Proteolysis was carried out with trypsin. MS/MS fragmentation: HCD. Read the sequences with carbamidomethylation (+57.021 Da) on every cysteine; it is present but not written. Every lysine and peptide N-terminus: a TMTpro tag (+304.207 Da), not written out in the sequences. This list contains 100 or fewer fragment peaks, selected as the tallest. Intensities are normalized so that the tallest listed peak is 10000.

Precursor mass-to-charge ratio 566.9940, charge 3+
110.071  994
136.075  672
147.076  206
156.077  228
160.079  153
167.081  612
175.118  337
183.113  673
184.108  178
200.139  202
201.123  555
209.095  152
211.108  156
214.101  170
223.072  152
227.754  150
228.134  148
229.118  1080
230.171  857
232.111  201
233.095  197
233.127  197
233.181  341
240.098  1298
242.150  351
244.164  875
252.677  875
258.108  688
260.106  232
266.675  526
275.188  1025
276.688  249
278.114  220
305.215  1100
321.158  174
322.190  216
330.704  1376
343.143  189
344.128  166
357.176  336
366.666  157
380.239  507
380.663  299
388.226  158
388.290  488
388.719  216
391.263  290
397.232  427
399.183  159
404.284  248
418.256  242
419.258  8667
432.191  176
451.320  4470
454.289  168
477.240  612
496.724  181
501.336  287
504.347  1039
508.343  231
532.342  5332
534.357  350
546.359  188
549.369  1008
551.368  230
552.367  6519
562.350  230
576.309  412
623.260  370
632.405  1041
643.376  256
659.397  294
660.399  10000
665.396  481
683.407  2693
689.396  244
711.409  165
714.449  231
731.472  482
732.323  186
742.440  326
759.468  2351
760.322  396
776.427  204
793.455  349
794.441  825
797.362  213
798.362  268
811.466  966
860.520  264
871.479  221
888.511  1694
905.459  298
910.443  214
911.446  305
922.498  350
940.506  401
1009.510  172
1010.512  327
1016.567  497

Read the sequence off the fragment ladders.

Neutral mass 1697.960 Da (precursor m/z 566.9940, 3+).

y series (read from the C-terminus; start 19.018, water plus a proton):
y1 451.320: +432.302 = K(+304.21)
y2 552.367: +101.047 = T
y3 683.407: +131.040 = M
y4 811.466: +128.059 = Q
y5 940.506: +129.040 = E
From the end of the y ladder to the whole peptide (MH+): 758.46 = a gap, not read here

b-ion ladder, read starting at the N-terminus, from a single proton (1.007):
b1 419.258: +418.251 = N with the terminal +304.21
b2 532.342: +113.084 = L/I
b3 660.399: +128.057 = Q
b4 759.468: +99.069 = V
b5 888.511: +129.043 = E
b6 1016.567: +128.056 = Q
Remaining mass between the last b ion and MH+ - H2O: 664.39 = a gap, not read here

Spectrum assigned to NIQVEQMTK (calc. 1697.963 Da). The ladders do not distinguish L from I.

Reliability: 0.99
Ion assignments:
660.399  b3
419.258  b1
552.367  y2
532.342  b2
451.320  y1
683.407  y3
759.468  b4
888.511  b5
240.098  internal EQ-H2O
305.215  cleaved tag
229.118  internal VE
632.405  a3
504.347  a2
811.466  y4
794.441  y4-NH3
258.108  internal EQ
201.123  internal VE-CO
1016.567  b6
731.472  a4
665.396  y3-H2O
397.232  y4-H2O^2
940.506  y5
242.150  internal IQ
534.357  y2-H2O
922.498  y5-H2O
793.455  y4-H2O
357.176  internal QVE
742.440  b4-NH3
391.263  a1
860.520  a5
643.376  b3-NH3
276.688  y2^2
260.106  internal QM
871.479  b5-NH3
200.139  internal QV-CO
232.111  internal QM-CO
233.095  internal MT
211.108  internal VE-H2O
228.134  internal QV